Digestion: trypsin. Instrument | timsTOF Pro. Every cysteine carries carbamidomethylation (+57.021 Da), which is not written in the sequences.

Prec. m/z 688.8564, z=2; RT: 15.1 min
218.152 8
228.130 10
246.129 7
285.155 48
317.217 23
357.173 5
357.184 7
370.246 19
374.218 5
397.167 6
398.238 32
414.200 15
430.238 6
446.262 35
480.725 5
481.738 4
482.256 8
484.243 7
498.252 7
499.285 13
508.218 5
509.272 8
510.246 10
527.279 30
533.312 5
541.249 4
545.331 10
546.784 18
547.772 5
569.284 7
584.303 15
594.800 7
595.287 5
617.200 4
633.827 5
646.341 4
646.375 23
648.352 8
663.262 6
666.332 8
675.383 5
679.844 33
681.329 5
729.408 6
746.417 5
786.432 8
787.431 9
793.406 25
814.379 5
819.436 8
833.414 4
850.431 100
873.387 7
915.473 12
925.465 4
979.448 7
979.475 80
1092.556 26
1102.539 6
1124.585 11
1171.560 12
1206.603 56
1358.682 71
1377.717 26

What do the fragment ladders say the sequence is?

In neutral form, the 2+ precursor at m/z 688.8564 has a mass of 1375.698 Da.

y ions: C-terminus first, starting mass water plus a proton (19.018):
y2 218.152: +199.134 = a gap that fits A + K (order open)
y3 317.217: +99.065 = V
y4 446.262: +129.045 = E
y5 545.331: +99.069 = V
y6 646.375: +101.044 = T
y7 793.406: +147.031 = M(+15.99)
y8 850.431: +57.025 = G
y9 979.475: +129.044 = E
y10 1092.556: +113.081 = L/I
y11 1206.603: +114.047 = N
Beyond the last y ion, up to the whole peptide (MH+): 170.10 = a gap that fits A + V, or G + L/I (order open)

From the N-terminus, the b series, with one proton (1.007) as its origin:
b(n) 285.155: +284.148 = a gap that fits Q + R (order open)
b(n) 398.238: +113.083 = L/I
b(n) 527.279: +129.041 = E
b(n) 584.303: +57.024 = G

From these steps alone: [170.10 Da]NLEGM(ox)TVEV[199.134 Da]. Mass does not tell L from I, so L stands for either.

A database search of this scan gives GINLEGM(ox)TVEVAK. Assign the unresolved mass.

GI weighs 170.106, for the gap of 170.10.
AK weighs 199.132, for the gap of 199.134.
The whole peptide comes to 1375.702 Da, against 1375.698 measured.

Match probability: 99%
Assigned peaks:
850.43: y8
979.48: y9
1206.60: y11
285.16: b3
446.26: y4
679.84: precursor-H2O²⁺
398.24: b4
527.28: b5
1092.56: y10
793.41: y7
317.22: y3
646.38: y6
370.25: a4
546.78: y10²⁺
414.20: NLEG internal
584.30: b6
499.29: a5
915.47: y9-CH4SO
545.33: y5
786.43: y8-CH4SO
218.15: y2
509.27: b5-H2O
594.80: y11-H2O²⁺
729.41: y7-CH4SO
814.38: b8-H2O
357.17: NLE internal
595.29: y11-NH3²⁺
833.41: y8-NH3